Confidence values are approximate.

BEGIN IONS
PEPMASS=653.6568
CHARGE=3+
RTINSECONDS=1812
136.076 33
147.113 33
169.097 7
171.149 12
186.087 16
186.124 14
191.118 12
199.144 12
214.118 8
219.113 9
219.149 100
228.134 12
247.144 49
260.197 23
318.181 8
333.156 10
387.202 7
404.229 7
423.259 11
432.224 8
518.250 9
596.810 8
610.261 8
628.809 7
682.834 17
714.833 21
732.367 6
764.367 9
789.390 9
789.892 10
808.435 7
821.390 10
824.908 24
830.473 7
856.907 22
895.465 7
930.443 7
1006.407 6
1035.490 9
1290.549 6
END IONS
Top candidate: VFANVGDAMREGM[+15.9949]AAYIK
Conf.: low
Runners-up: VFANVGDAM[+15.9949]REGMAAYIK [low]
Localization is not certain.
From protein: 3-methyl-2-oxobutanoate hydroxymethyltransferase (panB, C7GCJ1)
Organism: Roseburia intestinalis
Precursor neutral mass: 1957.949 Da
Labelled peaks for the leading candidate: a2 = 219.149, b2 = 247.144, Imm-Y = 136.076, y1 = 147.113, y16-64(2+) = 824.908, y2 = 260.197, y16(2+) = 856.907, y13(2+) = 714.833, y13-64(2+) = 682.834, int. AN = 186.087, int. NV-28 = 186.124, int. FA-28 = 191.118, y3 = 423.259, int. FAN = 333.156, y15-64(2+)+i = 789.892, y15(2+) = 821.390, y15-64(2+) = 789.390, int. FA = 219.113, y14(2+) = 764.367, int. NV = 214.118, y11-64(2+) = 596.810, b3 = 318.181, b4 = 432.224, a4 = 404.229, y11(2+) = 628.809, y17(2+) = 930.443, y14-64(2+) = 732.367

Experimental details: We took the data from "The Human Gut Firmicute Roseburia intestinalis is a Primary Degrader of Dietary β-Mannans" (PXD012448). Sample origin: Roseburia intestinalis L1-82. Experimental condition: strain: L1-82; genome: PRJNA30005; medium: YCFA with 0.5% glucose; time: mid-exponential phase. The peptides come from proteins digested with trypsin. Spectra from Q Exactive, fragmentation method HCD.